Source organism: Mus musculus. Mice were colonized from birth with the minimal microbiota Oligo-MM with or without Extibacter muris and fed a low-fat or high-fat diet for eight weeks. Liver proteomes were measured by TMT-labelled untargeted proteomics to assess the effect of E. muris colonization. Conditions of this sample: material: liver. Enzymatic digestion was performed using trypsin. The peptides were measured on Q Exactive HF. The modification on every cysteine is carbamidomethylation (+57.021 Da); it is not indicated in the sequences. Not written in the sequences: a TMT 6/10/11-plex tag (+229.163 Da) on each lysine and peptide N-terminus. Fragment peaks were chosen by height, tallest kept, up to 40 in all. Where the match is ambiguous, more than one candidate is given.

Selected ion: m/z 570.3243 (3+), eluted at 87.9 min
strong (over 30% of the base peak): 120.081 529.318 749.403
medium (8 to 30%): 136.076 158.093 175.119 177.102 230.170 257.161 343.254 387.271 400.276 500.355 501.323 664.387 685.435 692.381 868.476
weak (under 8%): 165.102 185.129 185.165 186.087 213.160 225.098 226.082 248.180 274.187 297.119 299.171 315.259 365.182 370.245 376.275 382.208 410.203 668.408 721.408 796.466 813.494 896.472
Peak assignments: 175.12 [y1 +R] | 274.19 [y2 +V] | 387.27 [y3 +L] | 500.36 [y4 +I] | 685.44 [y6 +NA] | 813.49 [y7 +Q] | 343.25 [b1 +L] | 400.28 [b2 +G] | 529.32 [b3 +E] | 692.38 [b4 +Y] | 749.40 [b5 +G] | 896.47 [b6 +F] | 158.09 [y1-NH3] | 257.16 [y2-NH3] | 370.25 [y3-NH3] | 668.41 [y6-NH3] | 796.47 [y7-NH3] | 315.26 [a1] | 501.32 [a3] | 664.39 [a4] | 721.41 [a5] | 868.48 [a6] | 185.13 [int. AI] | 185.17 [int. LV-CO] | 186.09 [int. NA] | 213.16 [int. LV] | 299.17 [int. NAI] | 120.08 [Imm-F] | 136.08 [Imm-Y] | 230.17 [cleaved tag]
Best hit: LGEYGFQNAILVR - 95%
Formula: C76[13C]4H126N19[15N]O21; Calculated mass: 1707.9511 Da; Precursor error: -0.0 ppm; Intensity explained: 92%; Bond coverage: 11 of 12; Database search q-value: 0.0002; Residues whose order the peaks leave open: N8-A9